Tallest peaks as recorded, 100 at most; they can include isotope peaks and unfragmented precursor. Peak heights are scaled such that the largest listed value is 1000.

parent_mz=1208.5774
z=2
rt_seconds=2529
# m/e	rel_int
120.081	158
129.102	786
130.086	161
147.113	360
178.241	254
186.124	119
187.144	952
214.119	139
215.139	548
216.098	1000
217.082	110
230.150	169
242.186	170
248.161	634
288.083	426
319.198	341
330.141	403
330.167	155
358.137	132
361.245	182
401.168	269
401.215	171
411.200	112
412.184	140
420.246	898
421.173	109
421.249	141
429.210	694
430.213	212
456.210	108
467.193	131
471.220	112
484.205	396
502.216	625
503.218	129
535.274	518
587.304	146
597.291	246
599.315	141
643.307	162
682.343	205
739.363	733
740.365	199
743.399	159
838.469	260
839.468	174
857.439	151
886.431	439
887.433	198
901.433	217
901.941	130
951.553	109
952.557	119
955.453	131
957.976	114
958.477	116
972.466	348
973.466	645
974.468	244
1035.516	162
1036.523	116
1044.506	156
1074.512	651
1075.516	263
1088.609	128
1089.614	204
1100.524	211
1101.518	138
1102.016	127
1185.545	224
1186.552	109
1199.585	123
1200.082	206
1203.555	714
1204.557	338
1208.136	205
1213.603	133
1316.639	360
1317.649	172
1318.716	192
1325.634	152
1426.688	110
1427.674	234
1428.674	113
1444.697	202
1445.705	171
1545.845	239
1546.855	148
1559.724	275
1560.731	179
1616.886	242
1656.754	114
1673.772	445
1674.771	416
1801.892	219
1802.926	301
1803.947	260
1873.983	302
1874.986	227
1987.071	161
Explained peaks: 147.113 = y1 | 248.161 = y2 | 319.198 = y3 | 420.246 = y4 | 535.274 = y5 | 682.343 = y6 | 739.363 = y7 | 886.431 = y8 | 973.466 = y9 | 1074.512 = y10 | 1203.555 = y11 | 1316.639 = y12 | 1444.697 = y13 | 1559.724 = y14 | 1673.772 = y15 | 901.433 = y16++ | 957.976 = y17++ | 215.139 = b2 | 330.167 = b3 | 502.216 = b5 | 743.399 = b7 | 857.439 = b8 | 972.466 = b9 | 1100.524 = b10 | 1213.603 = b11 | 129.102 = y1-H2O | 130.086 = y1-NH3 | 230.150 = y2-H2O | 1185.545 = y11-H2O | 1427.674 = y13-NH3 | 1656.754 = y15-NH3 | 484.205 = b5-H2O | 597.291 = b6-H2O | 1325.634 = b12-NH3 | 187.144 = a2 | 1199.585 = prec-H2O++ | 217.082 = DT internal | 242.186 = LK internal | 288.083 = DGD internal | 358.137 = NDQ internal | 401.168 = IDGD internal | 421.173 = GFDT internal | 467.193 = FGFD internal | 471.220 = NDQI internal | 120.081 = imm F | 421.249 = y4 M+1 | 503.218 = b5 M+1 | 740.365 = y7 M+1 | 887.433 = y8 M+1 | 901.941 = y16++ M+1 | 958.477 = y17++ M+1 | 974.468 = y9 M+1 | 1075.516 = y10 M+1 | 1101.518 = b10 M+1 | 1186.552 = y11-H2O M+1 | 1200.082 = prec-H2O++ M+1 | 1204.557 = y11 M+1 | 1317.649 = y12 M+1 | 1428.674 = y13-NH3 M+1 | 1445.705 = y13 M+1 | 1560.731 = y14 M+1 | 1674.771 = y15 M+1
Candidates, best first:
#1 TIDGDLKNDQIETSFGFDTATK (confidence 99%)
Modified residues: none | Formula: C104H162N26O40 | Theoretical neutral mass: 2415.1442 Da | Mass error: -1.6 ppm | Share of listed intensity explained: 69% | Bond coverage: 19 of 21 | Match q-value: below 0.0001 | Protein match: Pyrophosphate--fructose 6-phosphate 1-phosphotransferase (pfp, A0A2M8TLD3) | Protein positions: 199-220 | Neutral mass: 2415.140 Da
Likely co-fragmented peptide: NTNVIAGEAGGITQHIGAYSVTLK, 2+, precursor 1207.64. Ions: 216.098 = b2 | 330.141 = b3 | 361.245 = y3 | 429.210 = b4 | 838.469 = y8 | 951.553 = y9 | 1088.609 = y10

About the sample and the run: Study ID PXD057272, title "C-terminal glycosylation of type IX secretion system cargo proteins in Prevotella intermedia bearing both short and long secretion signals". The sample was sourced from Prevotella intermedia ATCC 25611 = DSM 20706. Sample conditions: strain: ATCC 25611; medium: brain-heart infusion and tryptic soy broth with hemin, vitamin K and cysteine; time: 24 h growth. Cleaved with trypsin. Tandem mass spectra were obtained on Orbitrap Fusion Lumos.